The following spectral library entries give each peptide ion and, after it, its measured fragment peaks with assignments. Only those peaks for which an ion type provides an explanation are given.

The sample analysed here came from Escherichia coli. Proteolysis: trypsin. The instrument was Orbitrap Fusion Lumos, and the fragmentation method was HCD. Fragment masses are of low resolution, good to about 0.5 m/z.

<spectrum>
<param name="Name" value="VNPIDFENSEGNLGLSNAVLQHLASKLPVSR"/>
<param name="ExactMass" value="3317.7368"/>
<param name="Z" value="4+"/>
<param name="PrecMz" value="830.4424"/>
<mzs>120.11 175.13 186.13 197.13 214.17 262.20 311.15 396.23 441.30 458.29 459.36 571.43 618.62 674.93 699.42 724.61 760.18 786.50 787.65 817.37 857.57 858.63 860.82 936.82 945.73 970.66 971.64 1087.69 1107.75 1108.65 1235.86 1348.87</mzs>
<intensities>144 99 104 153 310 94 94 72 79 448 145 220 141 181 110 176 275 236 99 309 328 152 760 169 999 205 90 137 208 120 111 130</intensities>
<label>"immonium F" "y1" "a2" "b2-NH3" "b2" "y2" "b3" "a4" "y4-NH3" "y4" "y4 isotope" "y5" "y11²⁺" "y12²⁺" "y6" "y13²⁺" "y14²⁺" "y7" "y7 isotope" "y15²⁺" "y8" "y8 isotope" "y16²⁺" "b18²⁺ or y18-H2O²⁺" "y18²⁺" "y9" "y9 isotope" "y21²⁺" "y10" "y10 isotope" "y11" "y12"</label>
</spectrum>
Confidence in the match: 0.99

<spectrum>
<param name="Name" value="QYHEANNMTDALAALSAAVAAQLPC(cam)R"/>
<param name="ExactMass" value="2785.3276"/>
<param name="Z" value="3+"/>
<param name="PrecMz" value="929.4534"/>
<mzs>136.32 175.35 372.37 429.41 432.40 433.39 545.47 546.44 558.41 602.83 638.29 664.73 673.48 674.42 695.03 721.47 730.67 744.50 745.49 815.56 816.55 914.61 915.60 970.49 985.64 988.46 1056.66 1143.68 1144.67 1256.76 1257.71 1275.55 1327.85</mzs>
<intensities>310 442 183 288 970 194 554 181 165 712 730 170 519 292 338 174 596 841 339 999 428 679 349 303 786 187 509 671 442 229 229 224 161</intensities>
<label>"immonium Y" "y1" "b6²⁺" "b7²⁺ or b3" "y3" "y3 isotope" "y4" "y4 isotope" "b4" "b10²⁺" "b11²⁺" "y13²⁺" "y5" "y5 isotope" "b12²⁺" "b13-H2O²⁺" "b13²⁺" "y6" "y6 isotope" "y7" "y7 isotope" "y8" "y8 isotope" "b8-H2O" "y9" "b8" "y10" "y11" "y11 isotope" "y12" "y12 isotope" "b11" "y13"</label>
</spectrum>
Confidence in the match: 0.90
Runners-up: QFHEANNM(ox)TDALAALSAAVAAQLPC(cam)R - 0.10

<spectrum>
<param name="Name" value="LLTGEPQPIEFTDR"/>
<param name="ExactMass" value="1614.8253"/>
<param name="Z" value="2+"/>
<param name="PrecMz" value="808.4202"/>
<mzs>175.17 199.22 227.23 272.24 300.18 328.23 367.24 373.24 385.34 391.21 439.36 496.30 514.33 538.29 539.35 667.37 780.50 877.53 878.53 988.60 1005.61 1102.63 1103.65 1288.70 1289.74 1389.75 1390.75</mzs>
<intensities>294 600 452 76 85 70 63 62 74 50 86 72 47 130 55 89 53 670 191 53 60 999 389 104 47 210 105</intensities>
<label>"y1" "a2" "b2" "y2-H2O" "a3" "b3" "b4-H2O" "y3-H2O" "b4" "y3" "y7²⁺" "b5-H2O" "b5" "y4" "y4 isotope" "y5" "y6" "y7" "y7 isotope" "y8-NH3" "y8" "y9" "y9 isotope" "y11" "y11 isotope" "y12" "y12 isotope"</label>
</spectrum>
Confidence in the match: 0.99

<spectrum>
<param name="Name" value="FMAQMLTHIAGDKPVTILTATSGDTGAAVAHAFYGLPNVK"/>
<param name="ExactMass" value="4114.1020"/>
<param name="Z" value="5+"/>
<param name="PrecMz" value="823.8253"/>
<mzs>110.17 120.21 136.12 147.24 246.21 251.14 279.13 343.23 457.28 458.28 609.28 627.43 628.48 790.42 937.65 1008.58 1009.58 1074.76 1145.67 1146.66 1315.88</mzs>
<intensities>160 938 244 154 209 999 379 158 914 237 128 299 132 217 336 346 163 137 315 242 142</intensities>
<label>"immonium H" "immonium F" "immonium Y" "y1" "y2" "a2" "b2" "y3-NH3" "y4" "y4 isotope" "b5" "y6" "y6 isotope" "y7" "y8" "y9" "y9 isotope" "y22²⁺" "y10" "y10 isotope" "y12"</label>
</spectrum>
Confidence in the match: 0.99

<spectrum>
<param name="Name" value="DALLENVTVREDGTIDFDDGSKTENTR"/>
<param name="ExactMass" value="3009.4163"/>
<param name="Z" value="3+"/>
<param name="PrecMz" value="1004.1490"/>
<mzs>120.16 159.10 175.23 187.18 272.22 282.27 300.28 390.30 395.37 413.39 446.85 504.34 620.37 621.36 635.55 693.02 748.46 835.49 892.56 893.56 1007.59 1008.58 1122.61 1128.58 1269.64 1270.67 1299.98</mzs>
<intensities>258 327 547 650 177 143 999 232 148 217 191 257 591 176 205 161 163 138 666 345 377 219 182 156 330 191 401</intensities>
<label>"immonium F" "a2" "y1" "b2" "a3" "b3-H2O" "b3" "y3" "b4-H2O" "b4" "y8²⁺" "y9²⁺" "y5" "y5 isotope" "y11²⁺" "y12²⁺" "y6" "y7" "y8" "y8 isotope" "y9" "y9 isotope" "y10" "y20²⁺" "y11" "y11 isotope" "y23²⁺"</label>
</spectrum>
Confidence in the match: 0.99